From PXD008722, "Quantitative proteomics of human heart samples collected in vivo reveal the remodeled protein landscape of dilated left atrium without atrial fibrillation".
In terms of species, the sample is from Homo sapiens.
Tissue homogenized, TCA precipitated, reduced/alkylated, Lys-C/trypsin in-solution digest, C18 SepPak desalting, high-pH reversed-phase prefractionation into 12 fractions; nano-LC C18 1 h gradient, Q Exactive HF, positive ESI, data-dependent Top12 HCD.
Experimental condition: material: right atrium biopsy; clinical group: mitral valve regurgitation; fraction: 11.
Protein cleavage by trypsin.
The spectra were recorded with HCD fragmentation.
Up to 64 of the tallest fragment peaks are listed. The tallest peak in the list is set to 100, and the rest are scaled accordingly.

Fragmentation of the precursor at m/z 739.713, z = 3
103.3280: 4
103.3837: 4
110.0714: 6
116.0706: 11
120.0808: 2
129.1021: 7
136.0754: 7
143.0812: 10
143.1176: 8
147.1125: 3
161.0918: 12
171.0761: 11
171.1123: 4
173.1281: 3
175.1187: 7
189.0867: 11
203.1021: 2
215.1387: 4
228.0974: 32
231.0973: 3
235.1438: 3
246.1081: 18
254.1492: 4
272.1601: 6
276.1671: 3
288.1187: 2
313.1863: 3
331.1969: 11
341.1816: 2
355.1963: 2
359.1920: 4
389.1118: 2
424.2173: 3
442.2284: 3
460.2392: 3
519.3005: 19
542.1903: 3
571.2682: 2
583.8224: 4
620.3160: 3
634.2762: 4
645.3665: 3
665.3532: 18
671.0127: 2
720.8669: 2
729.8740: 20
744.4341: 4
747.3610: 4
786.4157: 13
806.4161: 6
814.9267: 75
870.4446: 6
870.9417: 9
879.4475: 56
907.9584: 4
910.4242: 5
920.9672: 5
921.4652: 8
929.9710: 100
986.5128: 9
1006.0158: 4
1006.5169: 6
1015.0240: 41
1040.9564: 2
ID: STGLTEGLEYEHRVTAINAR
Chance of being right: 0.99
Mods: none
Explained intensity: 86%
Backbone bonds with an ion: 13 of 19
Taxon: Homo sapiens
Precursor neutral mass: 2216.117 Da
Order not shown by the fragments: S1-T2, H12-R13, T15-A19
Fragment annotation:
929.9710 → y16(2+)
814.9267 → y14(2+)
879.4475 → y15(2+)
1015.0240 → y18(2+)
228.0974 → b3-H2O
729.8740 → y12(2+)
519.3005 → y9(2+)
246.1081 → b3
665.3532 → y11(2+)
786.4157 → y13(2+)
161.0918 → a2
189.0867 → b2
331.1969 → a4
171.0761 → b2-H2O
986.5128 → y17(2+)
870.9417 → y15-NH3(2+)
143.1176 → internal GL-CO
921.4652 → y16-NH3(2+)
136.0754 → immonium Y
175.1187 → y1
870.4446 → y15-H2O(2+)
110.0714 → immonium H
1006.5169 → y18-NH3(2+)
272.1601 → internal TGL
806.4161 → y14-NH3(2+)
254.1492 → internal TGL-H2O
1006.0158 → y18-H2O(2+)
171.1123 → internal GL
359.1920 → b4
744.4341 → y7
583.8224 → y10(2+)
215.1387 → internal LT
231.0973 → internal TE
460.2392 → b5
442.2284 → b5-H2O
645.3665 → y6
341.1816 → b4-H2O
720.8669 → y12-H2O(2+)
203.1021 → internal TE-CO
288.1187 → internal TEG
571.2682 → b6-H2O